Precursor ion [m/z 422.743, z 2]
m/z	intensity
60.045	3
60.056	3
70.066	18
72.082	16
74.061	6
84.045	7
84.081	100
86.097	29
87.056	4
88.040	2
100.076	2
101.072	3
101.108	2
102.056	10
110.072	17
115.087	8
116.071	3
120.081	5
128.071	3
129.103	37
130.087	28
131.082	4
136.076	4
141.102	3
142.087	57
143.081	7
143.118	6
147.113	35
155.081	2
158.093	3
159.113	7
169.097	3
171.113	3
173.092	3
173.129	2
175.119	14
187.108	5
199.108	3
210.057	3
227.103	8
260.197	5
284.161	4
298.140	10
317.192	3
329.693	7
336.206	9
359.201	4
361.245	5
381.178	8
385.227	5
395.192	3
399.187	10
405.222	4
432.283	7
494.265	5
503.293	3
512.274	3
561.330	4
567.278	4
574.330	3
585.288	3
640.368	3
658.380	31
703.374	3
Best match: K[Carboxymethyl]PEATLK
Certainty: 75%
Other contenders: something else, 25%
Measured neutral mass: 843.471 Da
Interpreted peaks: 84.08 immonium K-17, 129.10 y1-18, 147.11 y1, 658.38 y6, 86.10 immonium L/I, 130.09 y1-17, 70.07 immonium P, 298.14 int(PEA), 102.06 immonium E, 399.19 int(PEAT), 329.69 y6^2+, 432.28 y4, 84.05 immonium E-18, 159.11 a1, 74.06 immonium T, 260.20 y2, 361.25 y3, 561.33 y5, 567.28 b5-18, 284.16 b2, 640.37 y6-18, 585.29 b5, 395.19 b3-18, 512.27 int(PEATL), 101.11 immonium K

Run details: The study's record names Caenorhabditis elegans and Homo sapiens. The digestion used trypsin. Which instrument and fragmentation? Q Exactive HF and HCD.